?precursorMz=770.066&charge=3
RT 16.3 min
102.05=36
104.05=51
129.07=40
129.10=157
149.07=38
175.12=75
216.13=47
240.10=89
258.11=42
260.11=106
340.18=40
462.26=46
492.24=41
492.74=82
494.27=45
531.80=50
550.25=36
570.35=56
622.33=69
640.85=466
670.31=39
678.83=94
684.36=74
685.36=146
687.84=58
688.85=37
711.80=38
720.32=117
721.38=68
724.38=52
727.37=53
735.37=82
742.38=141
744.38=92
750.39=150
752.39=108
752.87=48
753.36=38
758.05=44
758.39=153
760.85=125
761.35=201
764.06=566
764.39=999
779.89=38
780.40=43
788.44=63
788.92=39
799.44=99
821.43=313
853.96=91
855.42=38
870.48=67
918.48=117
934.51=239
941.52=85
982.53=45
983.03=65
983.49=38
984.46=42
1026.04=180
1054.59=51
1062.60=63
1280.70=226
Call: EQSKEMKAANEKLAQQYGVR
P(correct): 0.99
PTMs: none
Monoisotopic mass: 2307.1641 Da
Explained intensity: 56%
Bond coverage: 13 of 19
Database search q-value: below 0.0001
Taxon: Akkermansia muciniphila
Neutral mass: 2307.176 Da
Order not shown by the fragments: E1-Q2, A8-E11, Y17-V19
Annotated peaks: a1 (102.05), imm. M (104.05), y1 (175.12), int(SK) (216.13), b2-H2O (240.10), b2 (258.11), y4 (494.27), y9^2 (531.80), b10-H2O^2 (550.25), y5 (622.33), b12-H2O^2 (678.83), y18^3 (684.36), b12^2 (687.84), y13^2 (724.38), b13-H2O^2 (735.37), b13^2 (744.38), y6 (750.39), p-H2O^3 (764.06), p-NH3^3 (764.39), b14^2 (779.89), b14^2 isotope (780.40), y14^2 (788.44), y7 (821.43), y15^2 (853.96), y16^2 (918.48), y8 (934.51), y17^2 (982.53), y17^2 isotope (983.03), y18^2 (1026.04), y9 (1062.60)
Probably co-isolated: MQPELAAPVRDGQK/2 at m/z 770.40, with b2 (260.11), y7 (799.44), y8 (870.48), y9 (941.52), y10 (1054.59), y12 (1280.70)

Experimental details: Sample: Akkermansia muciniphila ATCC BAA-835. Conditions of this sample: strain: MucT (ATCC BAA-835); material: cells; medium: basal medium; treatment: vehicle control; time: 12 h. Cleaved with trypsin. MS/MS on Orbitrap Exploris 480, fragmentation by HCD.